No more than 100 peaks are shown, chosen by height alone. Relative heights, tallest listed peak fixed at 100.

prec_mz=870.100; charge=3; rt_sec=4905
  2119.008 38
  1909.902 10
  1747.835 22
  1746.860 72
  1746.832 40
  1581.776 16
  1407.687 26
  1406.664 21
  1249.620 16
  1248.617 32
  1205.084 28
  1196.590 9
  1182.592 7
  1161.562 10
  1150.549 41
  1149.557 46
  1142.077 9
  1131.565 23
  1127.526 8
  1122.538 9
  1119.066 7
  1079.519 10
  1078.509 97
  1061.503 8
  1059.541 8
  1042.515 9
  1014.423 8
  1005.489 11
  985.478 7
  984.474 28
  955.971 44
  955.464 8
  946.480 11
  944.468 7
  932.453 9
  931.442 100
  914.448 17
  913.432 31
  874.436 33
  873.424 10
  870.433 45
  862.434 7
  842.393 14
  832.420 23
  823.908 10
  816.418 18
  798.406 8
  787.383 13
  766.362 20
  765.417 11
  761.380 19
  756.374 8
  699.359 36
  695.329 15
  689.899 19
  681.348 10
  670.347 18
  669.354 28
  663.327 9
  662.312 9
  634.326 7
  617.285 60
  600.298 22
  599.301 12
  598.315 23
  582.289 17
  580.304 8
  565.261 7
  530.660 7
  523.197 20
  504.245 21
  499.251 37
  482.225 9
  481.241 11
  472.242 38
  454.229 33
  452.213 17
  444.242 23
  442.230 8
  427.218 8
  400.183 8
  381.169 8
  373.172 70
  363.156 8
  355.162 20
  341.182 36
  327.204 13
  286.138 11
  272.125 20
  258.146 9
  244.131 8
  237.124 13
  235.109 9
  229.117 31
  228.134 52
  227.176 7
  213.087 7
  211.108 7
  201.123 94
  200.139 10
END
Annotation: 237.124 y2+ +AF, 617.285 y5+ +HGW, 787.383 y7+ +GL, 874.436 y8+ +S, 931.442 y9+ +G, 1078.509 y10+ +F, 1149.557 y11+ +A, 1248.617 y12+ +V, 1406.664 y14+ +GT, 1746.860 y17+ +PDK, 1909.902 y18+ +Y, 955.464 y18++, 201.123 b2+ +SL, 258.146 b3+ +G, 373.172 b4+ +D, 472.242 b5+ +V, 600.298 b6+ +Q, 699.359 b7+ +V, 862.434 b8+ +Y, 913.432 y9-H2O+, 2119.008 y20-H2O+, 355.162 b4-H2O+, 454.229 b5-H2O+, 582.289 b6-H2O+, 681.348 b7-H2O+, 444.242 a5+, 200.139 internal VQ-CO, 213.087 internal PD, 228.134 internal VQ, 244.131 internal DK, 272.125 internal GDV, 286.138 internal LGD, 327.204 internal VQV, 341.182 internal PDK, 381.169 internal HGW, 400.183 internal GDVQ, 442.230 internal DVQV, 499.251 internal PDKGT, 504.245 internal YPDK, 598.315 internal PDKGTV, 932.453 y9+ iso1, 1079.519 y10+ iso1, 1249.620 y12+ iso1
Leading candidate: SLGDVQVYPDKGTVAFGSGLHGWAF
Posterior probability: 99%
Alternative assignments: nothing close
Modifications: none | Backbone bonds with an ion: 16 of 24 | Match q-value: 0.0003 | Source protein: Elongation factor 2 (SMACR_00852, A0A8S9A7J5) | Location: 198-222 | Organism: Sordaria macrospora

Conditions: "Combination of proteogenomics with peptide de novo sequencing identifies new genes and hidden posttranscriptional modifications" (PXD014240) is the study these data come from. The sample derives from Sordaria macrospora. Sample details: strain: R19027 (wild type); genotype: wild type; genome: PRJNA391581; material: mycelium; time: 7 days; medium: BMM liquid medium; method: trypsin digestion, pH 8. Peptides were generated by digestion with trypsin.